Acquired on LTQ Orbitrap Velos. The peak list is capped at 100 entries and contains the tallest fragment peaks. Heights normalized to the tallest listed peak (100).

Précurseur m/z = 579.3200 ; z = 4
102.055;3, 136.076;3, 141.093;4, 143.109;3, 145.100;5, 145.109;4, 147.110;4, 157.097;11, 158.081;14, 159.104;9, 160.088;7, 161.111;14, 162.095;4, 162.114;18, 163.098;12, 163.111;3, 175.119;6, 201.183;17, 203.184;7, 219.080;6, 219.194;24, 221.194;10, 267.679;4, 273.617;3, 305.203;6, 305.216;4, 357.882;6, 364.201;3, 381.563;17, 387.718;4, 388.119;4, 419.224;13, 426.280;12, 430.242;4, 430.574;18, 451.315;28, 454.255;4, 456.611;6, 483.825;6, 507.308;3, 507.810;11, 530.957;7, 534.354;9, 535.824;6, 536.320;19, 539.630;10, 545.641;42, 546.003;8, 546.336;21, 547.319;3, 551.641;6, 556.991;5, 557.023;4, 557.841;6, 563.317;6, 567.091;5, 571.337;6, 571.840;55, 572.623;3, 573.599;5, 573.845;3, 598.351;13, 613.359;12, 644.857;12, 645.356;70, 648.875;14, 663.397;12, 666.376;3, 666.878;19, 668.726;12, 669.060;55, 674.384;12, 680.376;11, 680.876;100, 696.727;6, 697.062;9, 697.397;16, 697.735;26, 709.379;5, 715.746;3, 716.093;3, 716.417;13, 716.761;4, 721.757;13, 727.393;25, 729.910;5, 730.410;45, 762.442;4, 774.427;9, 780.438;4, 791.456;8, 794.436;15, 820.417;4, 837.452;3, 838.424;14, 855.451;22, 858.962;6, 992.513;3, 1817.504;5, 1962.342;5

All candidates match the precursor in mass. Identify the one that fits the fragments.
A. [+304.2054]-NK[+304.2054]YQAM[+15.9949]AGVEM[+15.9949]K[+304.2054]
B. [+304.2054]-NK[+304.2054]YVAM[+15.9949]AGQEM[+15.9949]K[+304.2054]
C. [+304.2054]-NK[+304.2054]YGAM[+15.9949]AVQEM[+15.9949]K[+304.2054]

C
The b and y ion matches total 11 for A, 11 for B and 14 for C.

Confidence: 0.99
Identified fragments: 451.315 [y1], 598.351 [y2], 727.393 [y3], 364.201 [y3++], 855.451 [y4], 426.280 [b2++], 507.810 [b3++], 536.320 [b4++], 571.840 [b5++], 645.356 [b6++], 680.876 [b7++], 730.410 [b8++], 794.436 [b9++], 858.962 [b10++], 534.354 [y2-CH4SO], 663.397 [y3-CH4SO], 709.379 [y3-H2O], 791.456 [y4-CH4SO], 837.452 [y4-H2O], 838.424 [y4-NH3], 419.224 [y4-H2O++], 563.317 [precursor-CH4SO++++], 102.055 [immonium E], 136.076 [immonium Y], 305.216 [whole tag]